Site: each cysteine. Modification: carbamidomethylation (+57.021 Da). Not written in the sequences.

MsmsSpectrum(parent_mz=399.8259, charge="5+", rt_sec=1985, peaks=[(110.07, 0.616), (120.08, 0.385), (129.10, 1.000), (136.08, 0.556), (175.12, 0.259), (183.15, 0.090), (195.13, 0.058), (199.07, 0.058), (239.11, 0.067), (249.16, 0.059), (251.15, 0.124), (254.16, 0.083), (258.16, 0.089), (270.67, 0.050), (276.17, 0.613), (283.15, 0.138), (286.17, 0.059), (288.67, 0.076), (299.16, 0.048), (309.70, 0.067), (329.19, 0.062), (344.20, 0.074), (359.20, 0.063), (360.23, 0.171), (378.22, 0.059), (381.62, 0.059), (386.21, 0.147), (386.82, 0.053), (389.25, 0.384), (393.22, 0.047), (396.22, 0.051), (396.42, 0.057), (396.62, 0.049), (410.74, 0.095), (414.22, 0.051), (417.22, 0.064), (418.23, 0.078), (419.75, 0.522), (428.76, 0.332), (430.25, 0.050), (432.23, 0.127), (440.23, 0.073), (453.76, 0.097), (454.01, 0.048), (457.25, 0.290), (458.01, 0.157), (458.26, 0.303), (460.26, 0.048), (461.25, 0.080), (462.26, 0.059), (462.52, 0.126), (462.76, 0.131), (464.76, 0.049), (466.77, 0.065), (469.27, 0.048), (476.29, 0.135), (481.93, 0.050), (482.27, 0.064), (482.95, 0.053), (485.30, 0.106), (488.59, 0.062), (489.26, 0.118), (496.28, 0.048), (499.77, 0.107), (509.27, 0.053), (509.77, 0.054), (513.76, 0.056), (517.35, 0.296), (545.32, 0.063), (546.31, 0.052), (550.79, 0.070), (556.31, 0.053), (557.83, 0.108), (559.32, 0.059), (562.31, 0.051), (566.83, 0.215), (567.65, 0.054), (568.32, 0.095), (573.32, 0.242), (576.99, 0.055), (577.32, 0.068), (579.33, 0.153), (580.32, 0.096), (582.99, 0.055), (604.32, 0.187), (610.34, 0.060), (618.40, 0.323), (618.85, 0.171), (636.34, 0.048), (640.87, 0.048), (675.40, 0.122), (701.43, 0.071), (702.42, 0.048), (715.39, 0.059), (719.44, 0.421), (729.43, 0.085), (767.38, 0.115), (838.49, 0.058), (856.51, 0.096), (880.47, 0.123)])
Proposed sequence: MKTRQAFYLHTTKLTR
Match confidence: 0.99
Other contenders: n/a
Formula: C89H147N27O23S | Theoretical neutral mass: 1994.0884 Da | Mass error: +2.4 ppm | Matched intensity: 54% | Backbone bonds with an ion: 10 of 15 | Species: Homo sapiens
Peaks accounted for:
110.07	immonium H
120.08	immonium F
136.08	immonium Y
175.12	y1
195.13	y3^2
239.11	int(HT)
251.15	int(LH)
258.16	y2-H2O
276.17	y2
286.17	y7^3
309.70	y5^2
360.23	y6^2
378.22	y9^3
386.21	int(TRQ)
389.25	y3
396.22	p-H2O^5
396.42	p-NH3^5
396.62	p-NH3^5+i
414.22	int(YLH)
419.75	y7-H2O^2
428.76	y7^2
432.23	b7^2
457.25	int(TRQA)
476.29	y8-H2O^2
485.30	y8^2
513.76	b8^2
517.35	y4
557.83	y9-H2O^2
566.83	y9^2
579.33	y14^3
618.40	y5
701.43	y6-H2O
702.42	y6-NH3
719.44	y6
838.49	y7-H2O
856.51	y7

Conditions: The sample is from Homo sapiens. Ion dissociation was performed by HCD.